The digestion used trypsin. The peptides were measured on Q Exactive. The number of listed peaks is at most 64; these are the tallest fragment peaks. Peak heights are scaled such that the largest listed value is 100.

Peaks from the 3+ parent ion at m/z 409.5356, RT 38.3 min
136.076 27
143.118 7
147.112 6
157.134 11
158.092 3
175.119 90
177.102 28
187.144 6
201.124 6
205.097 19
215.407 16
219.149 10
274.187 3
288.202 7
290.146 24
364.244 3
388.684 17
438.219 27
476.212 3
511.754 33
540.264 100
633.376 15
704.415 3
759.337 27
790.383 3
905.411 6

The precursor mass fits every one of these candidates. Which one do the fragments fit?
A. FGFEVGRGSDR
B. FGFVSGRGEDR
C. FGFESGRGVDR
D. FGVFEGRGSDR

B, sequence FGFVSGRGEDR.

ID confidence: very strong
Fragment ions: 158.09 [y1-NH3] | 175.12 [y1] | 177.10 [a2] | 205.10 [b2] | 290.15 [y2] | 388.68 [y7^2+] | 438.22 [y8^2+] | 476.21 [y4] | 511.75 [y9^2+] | 540.26 [y10^2+] | 759.34 [y7-NH3]